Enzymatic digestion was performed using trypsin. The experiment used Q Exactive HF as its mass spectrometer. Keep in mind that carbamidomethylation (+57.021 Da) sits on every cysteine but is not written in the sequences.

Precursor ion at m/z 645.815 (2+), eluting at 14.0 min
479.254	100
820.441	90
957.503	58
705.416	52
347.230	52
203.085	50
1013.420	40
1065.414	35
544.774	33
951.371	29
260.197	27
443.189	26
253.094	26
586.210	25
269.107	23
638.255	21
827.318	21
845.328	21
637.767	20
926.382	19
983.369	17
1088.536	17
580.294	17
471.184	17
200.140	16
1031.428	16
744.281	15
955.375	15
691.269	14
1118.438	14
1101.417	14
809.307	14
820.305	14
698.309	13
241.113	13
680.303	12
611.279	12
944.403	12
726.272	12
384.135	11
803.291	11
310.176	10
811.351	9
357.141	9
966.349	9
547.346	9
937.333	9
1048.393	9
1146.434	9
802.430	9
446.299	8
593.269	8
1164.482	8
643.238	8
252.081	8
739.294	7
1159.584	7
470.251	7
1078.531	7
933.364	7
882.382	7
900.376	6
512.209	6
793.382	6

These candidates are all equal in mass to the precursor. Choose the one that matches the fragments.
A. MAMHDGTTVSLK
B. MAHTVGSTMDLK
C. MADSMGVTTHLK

Which one? A, MAMHDGTTVSLK. Per candidate, the matched b and y ions number 20 for A, 7 for B and 7 for C.

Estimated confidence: almost certain, 99%
Peak annotations:
y2: 260.197
y3: 347.230
y4: 446.299
y5: 547.346
y7: 705.416
y8: 820.441
y9: 957.503
y9++: 479.254
y10: 1088.536
y10++: 544.774
y11: 1159.584
y11++: 580.294
b2: 203.085
b4: 471.184
b5: 586.210
b6: 643.238
b7: 744.281
b8: 845.328
b9: 944.403
b10: 1031.428
y8-H2O: 802.430
y9-H2O++: 470.251
b7-H2O: 726.272
b8-H2O: 827.318
b9-H2O: 926.382
b10-H2O: 1013.420
a4: 443.189
int(MH-CO): 241.113
int(HD): 253.094
int(MH): 269.107
int(MHD): 384.135